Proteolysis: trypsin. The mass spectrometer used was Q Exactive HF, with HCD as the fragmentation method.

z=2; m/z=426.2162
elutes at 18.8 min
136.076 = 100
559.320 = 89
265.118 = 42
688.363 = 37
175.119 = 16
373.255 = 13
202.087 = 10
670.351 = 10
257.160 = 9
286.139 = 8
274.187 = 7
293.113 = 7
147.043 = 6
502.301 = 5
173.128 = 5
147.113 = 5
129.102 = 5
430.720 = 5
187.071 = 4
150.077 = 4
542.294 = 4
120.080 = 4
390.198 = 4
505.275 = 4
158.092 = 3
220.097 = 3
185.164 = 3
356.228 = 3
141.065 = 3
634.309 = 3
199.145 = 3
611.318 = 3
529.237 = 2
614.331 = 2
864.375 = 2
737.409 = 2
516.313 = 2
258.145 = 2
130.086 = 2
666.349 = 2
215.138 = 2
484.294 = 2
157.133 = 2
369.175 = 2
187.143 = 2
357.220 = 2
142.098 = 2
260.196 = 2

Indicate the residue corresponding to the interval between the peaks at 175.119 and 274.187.
The match is valine (V): gap 99.068, residue mass 99.068.

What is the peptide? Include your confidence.
YEGEVVR (0.99)

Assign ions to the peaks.
175.119 is y1 | 274.187 is y2 | 373.255 is y3 | 502.301 is y4 | 559.320 is y5 | 688.363 is y6 | 293.113 is b2 | 158.092 is y1-17 | 257.160 is y2-17 | 356.228 is y3-17 | 542.294 is y5-17 | 670.351 is y6-18 | 265.118 is a2 | 187.071 is int. EG | 199.145 is int. VV | 286.139 is int. GEV | 136.076 is imm. Y

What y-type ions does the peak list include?
y1, y2, y3, y4, y5 and y6.

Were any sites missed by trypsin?
No, none.

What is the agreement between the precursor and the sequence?
Taking 426.2165 as the calculated m/z, the error equals -0.7 ppm.

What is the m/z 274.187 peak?
m/z 274.187 is labelled y2, which refers to the last 2 residues (VR), charge 1+.